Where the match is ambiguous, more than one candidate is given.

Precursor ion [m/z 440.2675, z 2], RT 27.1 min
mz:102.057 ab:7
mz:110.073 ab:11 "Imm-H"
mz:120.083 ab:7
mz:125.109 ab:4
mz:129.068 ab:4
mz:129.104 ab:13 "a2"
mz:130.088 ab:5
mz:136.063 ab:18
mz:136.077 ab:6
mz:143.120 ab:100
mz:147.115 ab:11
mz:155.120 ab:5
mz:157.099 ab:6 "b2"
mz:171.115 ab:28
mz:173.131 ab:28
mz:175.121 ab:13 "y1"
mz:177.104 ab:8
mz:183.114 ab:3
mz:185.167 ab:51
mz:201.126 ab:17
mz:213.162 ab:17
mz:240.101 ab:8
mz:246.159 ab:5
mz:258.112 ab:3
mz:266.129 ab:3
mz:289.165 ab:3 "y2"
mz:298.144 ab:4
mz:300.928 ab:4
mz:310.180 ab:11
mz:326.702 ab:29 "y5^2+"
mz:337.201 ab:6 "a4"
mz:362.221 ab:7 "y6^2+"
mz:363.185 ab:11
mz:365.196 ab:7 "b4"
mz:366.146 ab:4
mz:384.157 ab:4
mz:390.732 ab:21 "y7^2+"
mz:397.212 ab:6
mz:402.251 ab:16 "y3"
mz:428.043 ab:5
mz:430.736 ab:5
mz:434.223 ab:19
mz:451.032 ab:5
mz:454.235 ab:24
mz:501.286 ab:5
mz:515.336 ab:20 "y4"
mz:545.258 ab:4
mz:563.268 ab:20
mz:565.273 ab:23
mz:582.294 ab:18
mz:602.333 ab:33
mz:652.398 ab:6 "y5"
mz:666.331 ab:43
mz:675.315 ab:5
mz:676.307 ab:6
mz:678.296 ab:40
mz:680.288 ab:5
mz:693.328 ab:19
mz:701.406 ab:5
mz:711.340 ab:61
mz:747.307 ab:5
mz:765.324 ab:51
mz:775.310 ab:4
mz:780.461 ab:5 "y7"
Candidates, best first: {"VGAHIINR": "very high"}
Mass error: +13.4 ppm; Backbone bonds with an ion: 7 of 7; Order taken from the database: none
Apparently also in the isolation window: GLEQGSYK, charge 2, m/z 441.23; its peaks: y1 147.115, b2 171.115, y2 310.180, y3 397.212, y4 454.235, y5 582.294, y6 711.340

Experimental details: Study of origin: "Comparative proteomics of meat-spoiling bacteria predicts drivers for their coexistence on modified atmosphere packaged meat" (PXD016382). The sample: material: bacterial cells; medium: meat simulation medium; time: exponential growth phase. Proteolytic enzyme: trypsin. Fragment spectra were generated by HCD and measured on Q Exactive HF-X.